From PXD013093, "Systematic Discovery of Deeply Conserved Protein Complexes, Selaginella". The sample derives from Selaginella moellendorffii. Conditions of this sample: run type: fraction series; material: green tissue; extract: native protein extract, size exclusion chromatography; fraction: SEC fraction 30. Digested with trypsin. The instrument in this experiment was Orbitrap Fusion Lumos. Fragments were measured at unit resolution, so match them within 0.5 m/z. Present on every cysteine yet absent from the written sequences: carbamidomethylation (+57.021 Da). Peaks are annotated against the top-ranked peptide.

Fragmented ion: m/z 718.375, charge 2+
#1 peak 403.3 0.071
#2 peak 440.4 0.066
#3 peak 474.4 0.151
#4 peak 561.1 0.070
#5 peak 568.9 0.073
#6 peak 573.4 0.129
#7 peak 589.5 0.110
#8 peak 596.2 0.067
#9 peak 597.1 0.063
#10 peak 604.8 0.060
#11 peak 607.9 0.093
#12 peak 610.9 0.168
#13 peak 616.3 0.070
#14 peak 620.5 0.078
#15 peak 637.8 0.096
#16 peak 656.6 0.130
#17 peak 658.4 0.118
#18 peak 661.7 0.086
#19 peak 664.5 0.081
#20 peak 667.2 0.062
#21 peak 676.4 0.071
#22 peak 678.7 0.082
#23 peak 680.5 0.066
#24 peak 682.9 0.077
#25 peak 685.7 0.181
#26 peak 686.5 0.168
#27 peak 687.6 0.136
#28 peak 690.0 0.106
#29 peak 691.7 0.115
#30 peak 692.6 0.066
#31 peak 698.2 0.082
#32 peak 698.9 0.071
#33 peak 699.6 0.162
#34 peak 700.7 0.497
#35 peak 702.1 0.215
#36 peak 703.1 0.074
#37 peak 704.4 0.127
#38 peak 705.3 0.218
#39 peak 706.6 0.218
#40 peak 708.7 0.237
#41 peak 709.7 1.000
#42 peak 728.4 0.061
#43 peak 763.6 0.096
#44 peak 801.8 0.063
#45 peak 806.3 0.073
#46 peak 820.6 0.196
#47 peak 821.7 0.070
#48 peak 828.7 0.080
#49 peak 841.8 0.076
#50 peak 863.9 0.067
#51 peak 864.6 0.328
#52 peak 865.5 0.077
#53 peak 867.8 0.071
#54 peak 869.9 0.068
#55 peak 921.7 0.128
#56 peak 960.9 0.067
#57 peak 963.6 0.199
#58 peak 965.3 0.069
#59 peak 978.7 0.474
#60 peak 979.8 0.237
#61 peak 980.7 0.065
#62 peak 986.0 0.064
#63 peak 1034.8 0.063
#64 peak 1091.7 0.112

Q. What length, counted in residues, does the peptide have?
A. The peptide is 15 residues long.

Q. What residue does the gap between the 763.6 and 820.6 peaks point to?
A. gap=57.0; residue=glycine (G); residue mass=57.0

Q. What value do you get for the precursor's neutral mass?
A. It comes to 1434.735 Da, via (m/z − 1.00728) × 2.

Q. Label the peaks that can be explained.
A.
y7	763.6
y8	820.6
y9	921.7
y10	978.7
y11	1091.7
b5-H2O	440.4
p-H2O 2+	709.7
y8 13C	821.7
y10 13C	979.8

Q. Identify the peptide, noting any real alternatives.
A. VGTSIGTGPVDAAYK - confident